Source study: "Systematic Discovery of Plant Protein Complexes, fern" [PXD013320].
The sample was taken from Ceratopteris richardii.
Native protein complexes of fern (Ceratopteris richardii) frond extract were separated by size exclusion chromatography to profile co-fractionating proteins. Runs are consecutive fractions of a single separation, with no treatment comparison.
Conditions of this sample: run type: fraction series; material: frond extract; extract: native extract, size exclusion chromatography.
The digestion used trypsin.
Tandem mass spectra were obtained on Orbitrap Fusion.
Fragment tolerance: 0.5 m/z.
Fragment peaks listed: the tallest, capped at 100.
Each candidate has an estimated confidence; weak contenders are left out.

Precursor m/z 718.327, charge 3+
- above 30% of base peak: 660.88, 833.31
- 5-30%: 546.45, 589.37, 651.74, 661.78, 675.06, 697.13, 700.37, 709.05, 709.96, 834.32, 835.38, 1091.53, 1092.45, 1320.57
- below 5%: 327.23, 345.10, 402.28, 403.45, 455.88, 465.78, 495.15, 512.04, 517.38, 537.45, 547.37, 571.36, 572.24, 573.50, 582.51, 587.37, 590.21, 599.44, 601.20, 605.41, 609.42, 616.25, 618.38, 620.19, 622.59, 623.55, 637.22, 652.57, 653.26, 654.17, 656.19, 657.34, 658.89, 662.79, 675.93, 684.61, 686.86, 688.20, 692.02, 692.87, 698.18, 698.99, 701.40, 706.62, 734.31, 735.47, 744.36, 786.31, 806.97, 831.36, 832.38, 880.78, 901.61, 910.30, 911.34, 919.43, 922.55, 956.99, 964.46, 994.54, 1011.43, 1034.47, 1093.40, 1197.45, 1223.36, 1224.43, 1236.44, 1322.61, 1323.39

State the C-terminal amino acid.
Lysine (K)

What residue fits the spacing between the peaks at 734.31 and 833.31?
The residue mass of valine (V) is 99.07, which matches the gap of 99.00.

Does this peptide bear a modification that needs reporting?
No modification to report.

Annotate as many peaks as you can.
y8(2+) (455.88) | b11(2+) (622.59) | y12-H2O(2+) (651.74) | y12(2+) (660.88) | b6 (734.31) | b6+i (735.47) | b7 (833.31) | b7+i (834.32) | y8 (910.30) | y8+i (911.34) | y12 (1320.57)

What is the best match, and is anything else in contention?
RLGDEYVPPDTPEGDSDYK
Reliability: high
Competing matches: none close

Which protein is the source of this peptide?
Phospholipase D (KP509_21G083200, A0A8T2SBY7), residues 629 to 647.

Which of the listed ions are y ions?
y8 and y12.